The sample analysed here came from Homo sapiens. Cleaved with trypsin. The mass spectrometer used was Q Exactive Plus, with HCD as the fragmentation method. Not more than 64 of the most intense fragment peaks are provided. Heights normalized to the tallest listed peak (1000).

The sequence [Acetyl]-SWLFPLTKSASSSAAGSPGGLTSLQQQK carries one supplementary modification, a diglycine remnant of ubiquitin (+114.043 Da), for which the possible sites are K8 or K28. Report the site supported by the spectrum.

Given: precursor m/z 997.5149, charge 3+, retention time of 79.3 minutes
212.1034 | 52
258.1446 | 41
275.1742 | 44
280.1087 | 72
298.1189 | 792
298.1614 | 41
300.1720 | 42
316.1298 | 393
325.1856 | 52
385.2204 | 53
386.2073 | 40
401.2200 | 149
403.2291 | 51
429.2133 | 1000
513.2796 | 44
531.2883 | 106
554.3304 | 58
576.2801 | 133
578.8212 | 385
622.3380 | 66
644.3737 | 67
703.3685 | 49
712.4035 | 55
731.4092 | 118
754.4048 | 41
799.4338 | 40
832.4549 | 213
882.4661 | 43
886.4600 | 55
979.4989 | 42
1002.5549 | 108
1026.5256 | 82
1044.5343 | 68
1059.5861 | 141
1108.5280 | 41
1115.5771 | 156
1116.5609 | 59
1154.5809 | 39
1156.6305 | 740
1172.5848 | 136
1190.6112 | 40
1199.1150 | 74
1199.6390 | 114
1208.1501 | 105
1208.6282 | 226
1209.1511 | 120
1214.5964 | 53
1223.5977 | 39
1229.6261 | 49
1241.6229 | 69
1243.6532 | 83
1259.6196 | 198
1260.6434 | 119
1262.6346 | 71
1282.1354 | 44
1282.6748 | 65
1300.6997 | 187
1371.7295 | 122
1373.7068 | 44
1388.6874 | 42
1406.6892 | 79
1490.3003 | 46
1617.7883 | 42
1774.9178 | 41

y11^2+ at 578.8212, y7 at 832.4549 and y11 at 1156.6305 will fit K8 but will not fit K28. Site: K8. Peptide: [Acetyl]-SWLFPLTK[GG]SASSSAAGSPGGLTSLQQQK.

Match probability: 0.99
Interpreted peaks:
  212.1034 int(PGG)
  258.1446 y2-NH3
  275.1742 y2
  298.1189 b2-H2O
  300.1720 int(WL)
  316.1298 b2
  325.1856 int(PGGL)
  385.2204 y3-H2O
  386.2073 y3-NH3
  401.2200 a3
  403.2291 y3
  429.2133 b3
  513.2796 y4-H2O
  531.2883 y4
  554.3304 int(PLTK[GG])
  576.2801 b4
  578.8212 y11^2+
  622.3380 y12^2+
  644.3737 y5
  712.4035 int(PLTK[GG]SA)
  731.4092 y6
  832.4549 y7
  1002.5549 y9
  1059.5861 y10
  1156.6305 y11
  1199.1150 y24-H2O^2+
  1208.1501 y24^2+
  1243.6532 y12
  1282.6748 y13-H2O
  1300.6997 y13
  1371.7295 y14
  1774.9178 y19